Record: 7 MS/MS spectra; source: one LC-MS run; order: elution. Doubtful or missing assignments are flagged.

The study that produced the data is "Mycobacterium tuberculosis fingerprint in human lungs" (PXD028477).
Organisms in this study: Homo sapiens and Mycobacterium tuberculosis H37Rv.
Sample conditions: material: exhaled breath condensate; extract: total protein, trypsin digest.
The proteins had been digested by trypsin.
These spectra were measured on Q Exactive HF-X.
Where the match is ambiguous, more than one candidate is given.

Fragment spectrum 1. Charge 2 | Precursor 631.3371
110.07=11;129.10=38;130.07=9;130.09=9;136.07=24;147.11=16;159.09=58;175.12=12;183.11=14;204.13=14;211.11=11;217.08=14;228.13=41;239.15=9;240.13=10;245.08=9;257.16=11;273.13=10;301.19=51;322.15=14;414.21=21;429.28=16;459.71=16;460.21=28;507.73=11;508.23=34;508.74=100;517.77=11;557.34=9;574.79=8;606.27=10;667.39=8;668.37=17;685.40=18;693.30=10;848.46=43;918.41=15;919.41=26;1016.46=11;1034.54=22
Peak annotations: y1 at 147.11 | y2 at 204.13 | y3 at 301.19 | y4 at 429.28 | y5 at 557.34 | y6 at 685.40 | y7 at 848.46 | y8 at 1034.54 | y8++ at 517.77 | y9++ at 574.79 | b2 at 228.13 | b3 at 414.21 | y1-H2O at 129.10 | y1-NH3 at 130.09 | y6-NH3 at 668.37 | b2-NH3 at 211.11 | int QK at 257.16 | int WYQQ at 606.27 | immonium Y at 136.07 | immonium W at 159.09
Possible sequences: {"LNWYQQKPGK": 0.99}

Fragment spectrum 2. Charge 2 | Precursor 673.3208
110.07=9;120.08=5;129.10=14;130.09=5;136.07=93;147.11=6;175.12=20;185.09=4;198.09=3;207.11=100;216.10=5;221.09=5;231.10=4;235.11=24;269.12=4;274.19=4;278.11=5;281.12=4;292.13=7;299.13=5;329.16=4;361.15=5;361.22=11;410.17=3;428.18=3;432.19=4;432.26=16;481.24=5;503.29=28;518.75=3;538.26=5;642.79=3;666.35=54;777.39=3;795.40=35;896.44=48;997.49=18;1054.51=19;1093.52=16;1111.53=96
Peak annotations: y1 at 147.11 | y3 at 361.22 | y4 at 432.26 | y5 at 503.29 | y6 at 666.35 | y7 at 795.40 | y8 at 896.44 | y9 at 997.49 | y10 at 1054.51 | y11 at 1111.53 | b2 at 235.11 | b3 at 292.13 | y1-H2O at 129.10 | y1-NH3 at 130.09 | y7-H2O at 777.39 | y10-H2O++ at 518.75 | y11-H2O at 1093.52 | b5-H2O at 432.19 | a2 at 207.11 | int TE at 231.10 | immonium Y at 136.07
Possible sequences: {"AYGGTTEYAAS[Formyl]VK": 0.90}

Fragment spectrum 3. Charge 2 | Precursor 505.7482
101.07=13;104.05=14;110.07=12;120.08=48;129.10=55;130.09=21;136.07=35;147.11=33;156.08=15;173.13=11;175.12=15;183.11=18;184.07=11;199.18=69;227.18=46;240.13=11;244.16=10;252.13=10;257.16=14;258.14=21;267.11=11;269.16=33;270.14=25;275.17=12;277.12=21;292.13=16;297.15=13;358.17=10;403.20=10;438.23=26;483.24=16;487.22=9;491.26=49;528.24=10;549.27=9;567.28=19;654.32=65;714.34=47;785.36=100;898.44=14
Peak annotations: y1 at 147.11 | y2 at 275.17 | y3 at 438.23 | y4 at 567.28 | y5 at 714.34 | b2 at 184.07 | b3 at 297.15 | y1-H2O at 129.10 | y1-NH3 at 130.09 | y2-H2O at 257.16 | y2-NH3 at 258.14 | y4-H2O at 549.27 | a2 at 156.08 | a3 at 269.16 | immonium Q at 101.07 | immonium F at 120.08 | immonium Y at 136.07
Possible sequences: {"NS[Dehydrated]LFEYQK": 0.85}

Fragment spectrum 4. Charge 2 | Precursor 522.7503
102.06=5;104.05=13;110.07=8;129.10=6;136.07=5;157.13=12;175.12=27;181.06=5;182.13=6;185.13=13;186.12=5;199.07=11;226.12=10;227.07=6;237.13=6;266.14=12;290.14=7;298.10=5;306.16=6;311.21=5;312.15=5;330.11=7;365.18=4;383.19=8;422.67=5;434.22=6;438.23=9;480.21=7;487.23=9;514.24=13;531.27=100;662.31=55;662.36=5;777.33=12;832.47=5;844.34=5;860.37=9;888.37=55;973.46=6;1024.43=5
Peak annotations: y1 at 175.12 | y2 at 306.16 | y3 at 434.22 | y4 at 531.27 | y4++ at 266.14 | y5 at 662.31 | y6 at 777.33 | y7 at 860.37 | y8 at 973.46 | y8++ at 487.23 | b2 at 185.13 | b4 at 383.19 | b4-H2O at 365.18 | a2 at 157.13 | int T[Dehydrated]D-H2O at 181.06 | int T[Dehydrated]D at 199.07 | int PQ at 226.12 | int LT[Dehydrated]D at 312.15 | int T[Dehydrated]DM at 330.11 | immonium M at 104.05
Possible sequences: {"ALT[Dehydrated]DMPQMR": 0.85}

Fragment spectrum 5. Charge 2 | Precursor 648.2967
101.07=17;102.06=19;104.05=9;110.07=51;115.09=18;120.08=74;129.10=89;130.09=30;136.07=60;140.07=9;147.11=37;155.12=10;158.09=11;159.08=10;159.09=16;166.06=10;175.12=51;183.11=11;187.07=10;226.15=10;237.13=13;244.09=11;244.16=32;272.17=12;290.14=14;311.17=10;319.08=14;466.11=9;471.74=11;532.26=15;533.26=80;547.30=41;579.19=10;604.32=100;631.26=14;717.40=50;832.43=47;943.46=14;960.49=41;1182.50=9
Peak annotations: y1 at 175.12 | y5 at 547.30 | y6 at 604.32 | y7 at 717.40 | y8 at 832.43 | y9 at 960.49 | y10 at 1182.50 | b4 at 579.19 | y1-NH3 at 158.09 | y9-NH3 at 943.46 | y9-H2O++ at 471.74 | int QD at 244.09 | int C[Cysteinyl]QD at 466.11 | immonium Q at 101.07 | immonium F at 120.08
Possible sequences: {"LC[Cysteinyl]QDLGPGAFR": 0.90}

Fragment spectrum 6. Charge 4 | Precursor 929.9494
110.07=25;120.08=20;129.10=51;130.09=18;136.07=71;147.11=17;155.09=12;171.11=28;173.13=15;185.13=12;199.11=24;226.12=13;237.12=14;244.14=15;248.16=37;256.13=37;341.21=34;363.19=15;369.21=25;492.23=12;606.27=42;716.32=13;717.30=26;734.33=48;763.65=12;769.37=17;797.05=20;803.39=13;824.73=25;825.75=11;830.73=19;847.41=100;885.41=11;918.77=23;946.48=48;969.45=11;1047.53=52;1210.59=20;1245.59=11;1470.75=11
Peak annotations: no ion series assigned
Possible sequences: none found

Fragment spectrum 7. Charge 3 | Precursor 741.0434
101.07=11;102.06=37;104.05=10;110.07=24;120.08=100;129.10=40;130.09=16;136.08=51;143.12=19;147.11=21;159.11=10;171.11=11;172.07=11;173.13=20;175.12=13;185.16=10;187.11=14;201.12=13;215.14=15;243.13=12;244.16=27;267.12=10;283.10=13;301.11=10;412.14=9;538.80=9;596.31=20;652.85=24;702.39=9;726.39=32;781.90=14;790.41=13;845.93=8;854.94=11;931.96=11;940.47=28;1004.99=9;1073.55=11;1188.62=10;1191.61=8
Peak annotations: y1 at 147.11 | b2 at 215.14 | b13 at 1188.62 | b16++ at 781.90 | b17++ at 845.93 | b19++ at 931.96 | y1-H2O at 129.10 | y1-NH3 at 130.09 | y2-NH3 at 187.11 | immonium Q at 101.07 | immonium M at 104.05
Possible sequences: {"TLSLDLATSAASGM[Oxidation]KVQGDPGGK isolated at M+1": 0.40, "TLSLDLATSAASGMKVQGDP[Oxidation]GGK isolated at M+1": 0.10}
The peaks do not settle the modification site.